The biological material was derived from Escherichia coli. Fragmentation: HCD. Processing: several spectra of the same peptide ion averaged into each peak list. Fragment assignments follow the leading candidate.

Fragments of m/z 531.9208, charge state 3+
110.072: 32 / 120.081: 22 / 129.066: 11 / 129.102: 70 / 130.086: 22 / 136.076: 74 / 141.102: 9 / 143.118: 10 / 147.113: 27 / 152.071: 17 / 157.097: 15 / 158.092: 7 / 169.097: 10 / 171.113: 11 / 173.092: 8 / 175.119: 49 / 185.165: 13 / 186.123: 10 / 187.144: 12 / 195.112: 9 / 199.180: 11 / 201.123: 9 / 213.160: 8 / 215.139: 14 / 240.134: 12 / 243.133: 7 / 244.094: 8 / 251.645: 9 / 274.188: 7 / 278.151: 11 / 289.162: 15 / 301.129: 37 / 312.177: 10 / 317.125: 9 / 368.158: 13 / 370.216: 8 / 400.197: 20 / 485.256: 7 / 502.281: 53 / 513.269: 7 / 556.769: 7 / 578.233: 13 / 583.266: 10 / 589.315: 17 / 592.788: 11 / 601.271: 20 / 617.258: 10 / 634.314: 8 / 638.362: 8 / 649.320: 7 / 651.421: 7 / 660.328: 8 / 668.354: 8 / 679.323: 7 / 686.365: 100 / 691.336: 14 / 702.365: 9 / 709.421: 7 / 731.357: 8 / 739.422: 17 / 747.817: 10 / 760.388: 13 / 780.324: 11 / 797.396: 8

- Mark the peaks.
  y6 at 686.365; immonium Y at 136.076; y4 at 502.281; y1 at 175.119; b2 at 301.129; immonium H at 110.072; b3 at 400.197; b5 at 601.271; y5 at 589.315; b6 at 780.324; b5-H2O at 583.266; y4^2 at 251.645; y6-H2O at 668.354; y7-NH3 at 797.396; y4-NH3 at 485.256; y2 at 274.188; y1-NH3 at 158.092; y4-NH3^2 at 243.133

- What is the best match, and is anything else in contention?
  YHVSNY(ox)QPSPMVR (confidence 0.99)

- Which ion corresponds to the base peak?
  The ion at m/z 686.365 is y6, corresponding to the last 6 residues (PSPMVR), charge 1+.

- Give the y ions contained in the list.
  y1, y2, y4, y5 and y6.

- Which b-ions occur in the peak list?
  b2, b3, b5 and b6.